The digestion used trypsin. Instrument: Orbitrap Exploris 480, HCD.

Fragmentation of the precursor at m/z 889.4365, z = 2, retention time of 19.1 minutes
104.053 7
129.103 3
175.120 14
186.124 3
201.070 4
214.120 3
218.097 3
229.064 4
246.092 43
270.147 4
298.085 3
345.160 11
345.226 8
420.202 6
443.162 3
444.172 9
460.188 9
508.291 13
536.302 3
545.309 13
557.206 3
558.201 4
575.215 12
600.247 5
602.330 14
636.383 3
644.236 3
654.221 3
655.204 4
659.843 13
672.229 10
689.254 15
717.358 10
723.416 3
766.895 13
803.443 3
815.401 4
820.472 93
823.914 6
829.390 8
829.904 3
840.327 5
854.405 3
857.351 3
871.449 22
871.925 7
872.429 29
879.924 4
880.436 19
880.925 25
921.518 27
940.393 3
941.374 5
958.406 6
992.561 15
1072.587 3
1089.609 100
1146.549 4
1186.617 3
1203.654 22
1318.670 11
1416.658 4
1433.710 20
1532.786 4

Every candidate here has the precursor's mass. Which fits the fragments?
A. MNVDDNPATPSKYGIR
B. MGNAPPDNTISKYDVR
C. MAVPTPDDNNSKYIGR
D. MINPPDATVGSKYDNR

Option A. Matched b and y ions per candidate: 26 for A, 2 for B, 6 for C and 2 for D.

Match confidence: very high, 99%
Annotated peaks: 175.120: y1; 345.226: y3; 508.291: y4; 636.383: y5; 723.416: y6; 820.472: y7; 921.518: y8; 992.561: y9; 1089.609: y10; 545.309: y10(2+); 1203.654: y11; 602.330: y11(2+); 1318.670: y12; 659.843: y12(2+); 1433.710: y13; 717.358: y13(2+); 1532.786: y14; 766.895: y14(2+); 823.914: y15(2+); 246.092: b2; 345.160: b3; 460.188: b4; 575.215: b5; 689.254: b6; 857.351: b8; 958.406: b9; 803.443: y7-NH3; 1072.587: y10-NH3; 536.302: y10-H2O(2+); 1186.617: y11-NH3; 815.401: y15-NH3(2+); 229.064: b2-NH3; 443.162: b4-NH3; 557.206: b5-H2O; 672.229: b6-NH3; 840.327: b8-NH3; 940.393: b9-H2O; 941.374: b9-NH3; 218.097: a2; 880.436: p-H2O(2+); 880.925: p-NH3(2+); 186.124: int(NV-CO); 214.120: int(NV); 270.147: int(PAT); 444.172: int(NVDD); 104.053: imm(M)